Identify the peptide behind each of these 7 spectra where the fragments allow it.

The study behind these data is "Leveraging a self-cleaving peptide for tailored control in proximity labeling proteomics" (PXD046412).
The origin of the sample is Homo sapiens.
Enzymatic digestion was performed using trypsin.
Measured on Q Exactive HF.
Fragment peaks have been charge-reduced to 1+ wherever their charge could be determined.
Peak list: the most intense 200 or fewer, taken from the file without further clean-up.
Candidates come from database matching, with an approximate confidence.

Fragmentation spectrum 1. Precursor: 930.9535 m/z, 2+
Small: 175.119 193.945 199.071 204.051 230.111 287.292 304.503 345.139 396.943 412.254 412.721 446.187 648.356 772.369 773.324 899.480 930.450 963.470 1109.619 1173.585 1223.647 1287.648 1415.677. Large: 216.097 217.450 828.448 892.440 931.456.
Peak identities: y6 (648.356) | y8 (892.440) | y9 (963.470) | y13 (1287.648) | b2 (216.097) | b3 (345.139) | b4 (446.187) | y8-CH4SO (828.448) | y9-CH4SO (899.480) | y11-CH4SO (1109.619) | b2-NH3 (199.071) | int. TQ (230.111)
Potential peptides: {"SQETQGGPLAPM[Oxidation]TGTIEK": "90%"}
Mods: oxidation on M12
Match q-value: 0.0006
Termini: one end was not made by the enzyme

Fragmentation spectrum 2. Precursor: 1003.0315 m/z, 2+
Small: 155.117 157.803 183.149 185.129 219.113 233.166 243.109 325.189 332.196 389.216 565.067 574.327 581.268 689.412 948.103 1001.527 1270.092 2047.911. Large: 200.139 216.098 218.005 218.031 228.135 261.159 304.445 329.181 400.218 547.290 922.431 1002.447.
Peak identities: none
Potential peptides: no confident match

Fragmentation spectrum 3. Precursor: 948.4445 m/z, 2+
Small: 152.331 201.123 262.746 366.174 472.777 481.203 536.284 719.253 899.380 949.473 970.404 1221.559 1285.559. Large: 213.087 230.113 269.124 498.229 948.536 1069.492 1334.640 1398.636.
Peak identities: y2 (230.113) | y5 (498.229) | b5 (536.284) | b8 (899.380) | b10 (1069.492) | b12 (1285.559) | b13 (1398.636) | y2-NH3 (213.087) | y5-NH3 (481.203) | int. PGN (269.124) | int. PGNP (366.174)
Potential peptides: {"HGLEVSEM[Oxidation]AVSELPGNPN": "90%"}
Mods: oxidation on M8
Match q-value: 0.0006
Termini: one end was not made by the enzyme

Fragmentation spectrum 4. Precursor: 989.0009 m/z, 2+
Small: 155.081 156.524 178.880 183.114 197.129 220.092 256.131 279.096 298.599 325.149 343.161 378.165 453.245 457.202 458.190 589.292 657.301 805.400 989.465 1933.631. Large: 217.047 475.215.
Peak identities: y2 (220.092) | y5 (475.215) | b2 (279.096) | b3 (378.165) | b7 (805.400) | y5-H2O (457.202) | y5-NH3 (458.190) | int. PG (155.081) | int. PGT (256.131) | int. PGTS (343.161)
Potential peptides: {"DYVNSLLVQGGVGSLPGTSN": "90%"}
Mods: none
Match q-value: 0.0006
Termini: one end was not made by the enzyme

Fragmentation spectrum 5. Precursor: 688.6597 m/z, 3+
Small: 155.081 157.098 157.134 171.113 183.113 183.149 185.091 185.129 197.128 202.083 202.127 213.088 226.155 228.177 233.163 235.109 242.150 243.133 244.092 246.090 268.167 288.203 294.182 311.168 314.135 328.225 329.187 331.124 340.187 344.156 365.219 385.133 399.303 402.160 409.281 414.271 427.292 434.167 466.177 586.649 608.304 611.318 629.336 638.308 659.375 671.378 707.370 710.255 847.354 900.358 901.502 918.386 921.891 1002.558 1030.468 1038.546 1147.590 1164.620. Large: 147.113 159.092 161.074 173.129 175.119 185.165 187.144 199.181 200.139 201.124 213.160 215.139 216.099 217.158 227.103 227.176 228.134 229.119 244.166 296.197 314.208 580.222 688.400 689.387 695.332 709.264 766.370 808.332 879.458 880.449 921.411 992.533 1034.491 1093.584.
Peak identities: y1 (147.113) | y2 (244.166) | y3 (466.177) | y4 (580.222) | y5 (709.264) | y6 (808.332) | y7 (921.411) | y8 (1034.491) | y9 (1147.590) | b3 (246.090) | b10 (1030.468) | y2-H2O (226.155) | b9-NH3 (900.358) | a2 (161.074) | int. SPE (314.135) | int. PEL (340.187)
Potential peptides: {"GMGMNSPELLLLVENC[Cysteinyl]PK": "90%"}
Mods: cysteinylation on C16
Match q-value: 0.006

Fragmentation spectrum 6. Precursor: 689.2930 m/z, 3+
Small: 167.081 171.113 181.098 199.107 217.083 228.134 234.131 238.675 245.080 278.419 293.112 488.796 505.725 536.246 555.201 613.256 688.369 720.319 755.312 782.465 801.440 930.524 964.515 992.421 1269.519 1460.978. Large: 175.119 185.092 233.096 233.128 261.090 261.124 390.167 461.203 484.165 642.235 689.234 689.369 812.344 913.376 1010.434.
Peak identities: y1 (175.119) | y3 (484.165) | y4 (555.201) | y5 (642.235) | y6 (755.312) | y7 (812.344) | y8 (913.376) | y9 (1010.434) | y9(2+) (505.725) | b2 (261.090) | y9-H2O (992.421) | a2 (233.096) | int. GI (171.113) | int. TP-H2O (181.098) | int. TP (199.107) | int. PY-CO (233.128) | int. PY (261.124) | int. YE (293.112) | int. PYE (390.167) | int. PYEA (461.203) | int. PY-CO isotope (234.131)
Potential peptides: {"EMFPYEASTPTGISASC[Cysteinyl]R": "85%", "something unlisted": "15%"}
Mods: cysteinylation on C17
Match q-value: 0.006

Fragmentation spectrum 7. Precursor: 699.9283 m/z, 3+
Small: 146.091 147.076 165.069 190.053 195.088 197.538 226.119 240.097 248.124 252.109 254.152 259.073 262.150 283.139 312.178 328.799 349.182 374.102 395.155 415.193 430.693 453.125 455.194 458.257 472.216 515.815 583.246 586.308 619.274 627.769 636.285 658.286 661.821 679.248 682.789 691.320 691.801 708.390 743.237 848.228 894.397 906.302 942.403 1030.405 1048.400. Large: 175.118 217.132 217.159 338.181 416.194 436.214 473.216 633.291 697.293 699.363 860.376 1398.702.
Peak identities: b8 (906.302)
Potential peptides: {"MENDDEATEVTDEPMEQD": "60%", "something unlisted": "40%"}